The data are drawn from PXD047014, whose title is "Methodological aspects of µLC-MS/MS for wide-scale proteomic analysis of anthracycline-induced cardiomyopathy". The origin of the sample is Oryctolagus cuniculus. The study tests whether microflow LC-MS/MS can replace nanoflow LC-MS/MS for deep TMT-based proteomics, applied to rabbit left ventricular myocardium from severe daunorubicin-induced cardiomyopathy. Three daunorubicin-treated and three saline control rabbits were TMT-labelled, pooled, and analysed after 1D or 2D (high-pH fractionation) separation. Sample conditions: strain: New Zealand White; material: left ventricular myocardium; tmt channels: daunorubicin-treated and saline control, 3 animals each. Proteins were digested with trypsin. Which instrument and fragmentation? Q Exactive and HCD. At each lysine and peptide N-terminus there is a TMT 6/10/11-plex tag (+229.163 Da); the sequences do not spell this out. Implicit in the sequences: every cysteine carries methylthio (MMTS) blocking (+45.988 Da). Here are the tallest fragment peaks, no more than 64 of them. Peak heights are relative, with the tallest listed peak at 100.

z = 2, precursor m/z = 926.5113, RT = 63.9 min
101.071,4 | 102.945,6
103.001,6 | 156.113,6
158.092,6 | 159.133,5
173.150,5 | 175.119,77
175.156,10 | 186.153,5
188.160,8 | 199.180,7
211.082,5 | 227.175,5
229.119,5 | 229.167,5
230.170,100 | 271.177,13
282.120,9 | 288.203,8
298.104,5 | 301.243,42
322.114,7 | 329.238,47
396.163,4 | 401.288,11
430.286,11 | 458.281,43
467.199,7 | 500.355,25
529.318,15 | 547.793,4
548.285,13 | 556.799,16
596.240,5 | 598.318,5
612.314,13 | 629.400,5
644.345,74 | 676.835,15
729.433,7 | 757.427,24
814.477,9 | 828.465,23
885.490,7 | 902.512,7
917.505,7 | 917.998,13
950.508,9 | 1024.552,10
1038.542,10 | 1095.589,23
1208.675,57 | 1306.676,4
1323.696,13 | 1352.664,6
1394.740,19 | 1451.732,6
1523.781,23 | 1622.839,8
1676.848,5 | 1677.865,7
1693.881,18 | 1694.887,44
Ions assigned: y1 175.119, y2 288.203, y3 401.288, y4 500.355, y5 629.400, y7 814.477, y9 1024.552, y10 1095.589, y11 1208.675, y12 1323.696, y13 1394.740, y14 1523.781, b1 329.238, b2 458.281, b3 529.318, b4 644.345, b5 757.427, b6 828.465, b7 885.490, b8 1038.542, b9++ 548.285, b10++ 612.314, b11 1352.664, b11++ 676.835, b12 1451.732, y1-NH3 158.092, y2-NH3 271.177, y8-NH3 950.508, y12-NH3 1306.676, a1 301.243, a2 430.286, a5 729.433, precursor-H2O++ 917.505, precursor-NH3++ 917.998, int(LI-CO) 199.180, int(GH[+15.9949]) 211.082, int(LI) 227.175, int(DL) 229.119, int(AGH[+15.9949]) 282.120, int(GH[+15.9949]GQ) 396.163, Q immonium 101.071, intact tag 230.170
Peptide call: VEADLAGH[+15.9949]GQEVLIR (moderate); or VEADIAGH[+15.9949]GQEVLIR (very weak)
Mass alone cannot separate the I and L versions.
Precursor neutral mass: 1851.008 Da